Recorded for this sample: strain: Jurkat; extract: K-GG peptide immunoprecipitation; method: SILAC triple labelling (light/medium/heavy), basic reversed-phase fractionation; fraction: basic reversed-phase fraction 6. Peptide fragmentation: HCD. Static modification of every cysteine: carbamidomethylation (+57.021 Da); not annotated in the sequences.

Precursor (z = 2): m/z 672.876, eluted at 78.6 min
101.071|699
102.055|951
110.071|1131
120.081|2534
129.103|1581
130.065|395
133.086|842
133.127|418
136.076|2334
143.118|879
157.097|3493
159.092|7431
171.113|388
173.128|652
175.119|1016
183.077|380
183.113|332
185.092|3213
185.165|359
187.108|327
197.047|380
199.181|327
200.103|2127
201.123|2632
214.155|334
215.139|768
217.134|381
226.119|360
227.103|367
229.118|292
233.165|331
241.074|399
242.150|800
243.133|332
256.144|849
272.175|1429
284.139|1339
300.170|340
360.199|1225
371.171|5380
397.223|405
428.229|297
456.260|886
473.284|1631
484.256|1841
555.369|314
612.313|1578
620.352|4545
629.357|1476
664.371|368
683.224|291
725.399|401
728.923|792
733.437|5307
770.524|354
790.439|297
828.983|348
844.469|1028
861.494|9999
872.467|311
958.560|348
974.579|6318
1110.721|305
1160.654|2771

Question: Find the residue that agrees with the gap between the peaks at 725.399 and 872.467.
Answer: Gap 147.068: phenylalanine (F), residue mass 147.068.

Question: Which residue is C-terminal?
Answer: Arginine [R].

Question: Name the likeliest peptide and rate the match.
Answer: SPWLQLFINAR [0.99]

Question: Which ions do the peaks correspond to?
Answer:
175.119	y_1
360.199	y_3
473.284	y_4
620.352	y_5
733.437	y_6
861.494	y_7
974.579	y_8
1160.654	y_9
629.357	y_10++
185.092	b_2
371.171	b_3
484.256	b_4
612.313	b_5
725.399	b_6
872.467	b_7
456.260	y_4-NH3
844.469	y_7-NH3
157.097	a_2
214.155	int. LQ-CO
242.150	int. LQ
256.144	int. PW-CO
272.175	int. WL-CO
284.139	int. PW
300.170	int. WL
397.223	int. PWL
428.229	int. WLQ
101.071	imm. Q
120.081	imm. F
159.092	imm. W